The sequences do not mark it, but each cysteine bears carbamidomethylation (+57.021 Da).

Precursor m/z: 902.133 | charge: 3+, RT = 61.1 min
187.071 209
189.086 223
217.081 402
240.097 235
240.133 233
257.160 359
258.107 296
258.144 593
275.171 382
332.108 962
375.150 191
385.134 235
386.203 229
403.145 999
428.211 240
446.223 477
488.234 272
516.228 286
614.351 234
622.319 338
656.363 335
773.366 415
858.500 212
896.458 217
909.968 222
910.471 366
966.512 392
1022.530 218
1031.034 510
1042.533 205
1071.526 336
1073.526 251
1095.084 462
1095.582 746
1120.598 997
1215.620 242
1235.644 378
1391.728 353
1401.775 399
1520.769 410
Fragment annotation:
275.171 y2 +QK
622.319 y5 +AFE
1235.644 y11
1391.728 y13 +GV
1520.769 y14 +E
909.968 y17^2 +NAI
966.512 y18^2 +L
1031.034 y19^2 +E
1095.084 y20^2 +K
217.081 b2 +SE
332.108 b3 +D
403.145 b4 +A
516.228 b5 +L
773.366 b7 +KE
1071.526 b10 +LNA
1215.620 b23^2
257.160 y2-H2O
258.144 y2-NH3
386.203 y3-H2O
1022.530 y19-NH3^2
385.134 b4-H2O
189.086 a2
375.150 a4
488.234 a5
896.458 p-NH3^3
187.071 int DA
240.097 int EQ-H2O
258.107 int EQ
428.211 int ELNA
910.471 y17^2 M+1
1095.582 y20^2 M+1
First choice: SEDALKELNAIEGVTAIRGDAFEQK
Certainty: 99%
Close rivals: n/a
Molecular formula: C116H190N32O42
Calculated monoisotopic mass: 2703.3715 Da
Cleavages seen: 13 of 24
Protein: NAD(P)-binding domain-containing protein (PHATRDRAFT_26382, B7FVE3)
Location: 76-100
Species: Phaeodactylum tricornutum

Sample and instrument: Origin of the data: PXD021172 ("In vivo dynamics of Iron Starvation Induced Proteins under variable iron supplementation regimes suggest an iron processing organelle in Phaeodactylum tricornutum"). Species: Phaeodactylum tricornutum. Sample details: material: cells. Protein digestion was performed with trypsin. Acquisition instrument: Q Exactive Plus.